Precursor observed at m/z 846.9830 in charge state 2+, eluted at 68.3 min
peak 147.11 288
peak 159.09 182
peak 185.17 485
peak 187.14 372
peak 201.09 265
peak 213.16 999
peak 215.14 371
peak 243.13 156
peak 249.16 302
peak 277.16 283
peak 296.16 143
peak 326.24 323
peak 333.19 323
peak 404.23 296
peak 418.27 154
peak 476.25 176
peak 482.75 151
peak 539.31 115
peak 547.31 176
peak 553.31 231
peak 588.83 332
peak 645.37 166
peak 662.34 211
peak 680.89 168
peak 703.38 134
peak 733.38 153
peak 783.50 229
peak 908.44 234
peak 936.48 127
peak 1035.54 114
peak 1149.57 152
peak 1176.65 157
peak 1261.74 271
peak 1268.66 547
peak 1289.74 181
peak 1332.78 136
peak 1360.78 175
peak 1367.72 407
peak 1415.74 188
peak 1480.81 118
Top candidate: VLIVGSGGREHAIAWK, 0.50; else VLIVGSGGREHALAWK, 0.50
The I/L forms fit the peaks equally well.
Precursor neutral mass: 1691.951 Da
What each peak is for the first candidate: 213.16 = b2; 1268.66 = y12; 185.17 = a2; 1367.72 = y13; 588.83 = b12²⁺; 326.24 = b3; 333.19 = y2; 404.23 = y3; 147.11 = y1; 1261.74 = a13; 553.31 = b11²⁺; 159.09 = imm W; 1289.74 = b13; 1360.78 = b14; 680.89 = b14²⁺; 645.37 = b13²⁺; 1176.65 = b12; 1332.78 = a14; 1480.81 = y14

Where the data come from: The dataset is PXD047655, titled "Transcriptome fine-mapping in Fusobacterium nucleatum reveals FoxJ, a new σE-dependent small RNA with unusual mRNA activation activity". Species sampled: Fusobacterium nucleatum subsp. nucleatum ATCC 23726. Sample details: strain: ATCC 23726; material: cells; genome: NZ_CP028109.1. Digestion of the proteins employed trypsin. Spectra were recorded on Orbitrap Fusion using HCD fragmentation.